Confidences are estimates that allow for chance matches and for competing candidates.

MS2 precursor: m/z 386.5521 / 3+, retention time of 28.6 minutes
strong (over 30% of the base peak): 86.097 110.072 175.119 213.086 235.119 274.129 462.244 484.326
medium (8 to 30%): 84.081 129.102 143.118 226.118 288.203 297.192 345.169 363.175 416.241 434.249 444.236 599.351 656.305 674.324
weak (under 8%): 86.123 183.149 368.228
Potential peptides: {"HPGAVPDVPLR": 0.99}
PTMs: none; Molecular formula: C52H84N16O14; Monoisotopic mass: 1156.6353 Da; Precursor mass error: -0.7 ppm; Bond coverage: 7 of 10; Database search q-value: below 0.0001; Order taken from the database: H1-P2, G3-A4, V8-P9
Matched peaks:
86.097,imm(L/I)
110.072,imm(H)
175.119,y1
213.086,internal-PD
226.118,internal-PGA
235.119,b2
274.129,b3-H2O
288.203,y2
345.169,b4-H2O
363.175,b4
368.228,y3-NH3
434.249,a5
444.236,b5-H2O
462.244,b5
484.326,y4
599.351,y5
674.324,b7

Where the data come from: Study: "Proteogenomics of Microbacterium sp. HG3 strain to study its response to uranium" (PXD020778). The material is from Microbacterium sp. The enzyme used for digestion was trypsin. What were the spectra measured on? Q Exactive HF.